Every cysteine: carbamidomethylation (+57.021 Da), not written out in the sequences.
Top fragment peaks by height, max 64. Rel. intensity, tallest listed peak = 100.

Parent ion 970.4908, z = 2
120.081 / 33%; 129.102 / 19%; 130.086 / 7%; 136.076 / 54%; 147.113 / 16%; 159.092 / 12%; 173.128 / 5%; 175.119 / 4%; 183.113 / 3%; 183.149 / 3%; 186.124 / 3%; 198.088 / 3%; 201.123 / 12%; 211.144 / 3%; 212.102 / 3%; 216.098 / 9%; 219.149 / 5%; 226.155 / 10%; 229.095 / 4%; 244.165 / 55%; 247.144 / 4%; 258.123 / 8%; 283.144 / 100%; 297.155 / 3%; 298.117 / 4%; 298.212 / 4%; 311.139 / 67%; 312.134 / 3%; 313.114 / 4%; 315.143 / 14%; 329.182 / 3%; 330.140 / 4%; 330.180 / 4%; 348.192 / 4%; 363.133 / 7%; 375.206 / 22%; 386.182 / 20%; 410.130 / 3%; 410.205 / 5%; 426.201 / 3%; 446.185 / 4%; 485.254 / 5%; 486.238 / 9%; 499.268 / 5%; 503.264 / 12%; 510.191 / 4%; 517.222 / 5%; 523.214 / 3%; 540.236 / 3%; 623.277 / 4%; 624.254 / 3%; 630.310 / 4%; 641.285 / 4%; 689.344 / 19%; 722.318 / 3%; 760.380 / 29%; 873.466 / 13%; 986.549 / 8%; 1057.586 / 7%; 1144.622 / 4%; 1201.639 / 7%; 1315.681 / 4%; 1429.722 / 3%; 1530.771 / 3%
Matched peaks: 147.113 -> y1 +K | 244.165 -> y2 +P | 375.206 -> y3 +M | 503.264 -> y4 +Q | 689.344 -> y5 +W | 760.380 -> y6 +A | 873.466 -> y7 +I | 986.549 -> y8 +L | 1057.586 -> y9 +A | 1144.622 -> y10 +S | 1201.639 -> y11 +G | 1315.681 -> y12 +N | 1429.722 -> y13 +N | 1530.771 -> y14 +T | 311.139 -> b2 +YF | 410.205 -> b3 +V | 129.102 -> y1-H2O | 130.086 -> y1-NH3 | 226.155 -> y2-H2O | 485.254 -> y4-H2O | 486.238 -> y4-NH3 | 722.318 -> b6-NH3 | 283.144 -> a2 | 173.128 -> internal VT-CO | 183.113 -> internal VT-H2O | 198.088 -> internal TN-H2O | 201.123 -> internal VT | 216.098 -> internal TN | 219.149 -> internal FV-CO | 229.095 -> internal NN | 247.144 -> internal FV | 258.123 -> internal AW | 298.212 -> internal ALI | 315.143 -> internal WQ | 329.182 -> internal GSAL | 330.140 -> internal TNN | 330.180 -> internal FVT-H2O | 348.192 -> internal FVT | 386.182 -> internal AWQ | 446.185 -> internal WQM | 499.268 -> internal IAWQ | 517.222 -> internal AWQM | 120.081 -> imm(F) | 136.076 -> imm(Y) | 159.092 -> imm(W)
Assignment: YFVTNNGSALIAWQMPK - 99%
Mods: none; Monoisotopic mass: 1938.9662 Da; Bond coverage: 15 of 16; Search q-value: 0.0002; Observed mass: 1938.967 Da; Residues whose order the peaks leave open: Y1-F2

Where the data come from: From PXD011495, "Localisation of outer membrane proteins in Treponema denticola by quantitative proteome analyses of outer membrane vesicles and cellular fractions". Organism: Treponema denticola ATCC 35405. The sample: strain: ATCC 35405. The peptides come from proteins digested with trypsin. Tandem mass spectra were obtained on Q Exactive.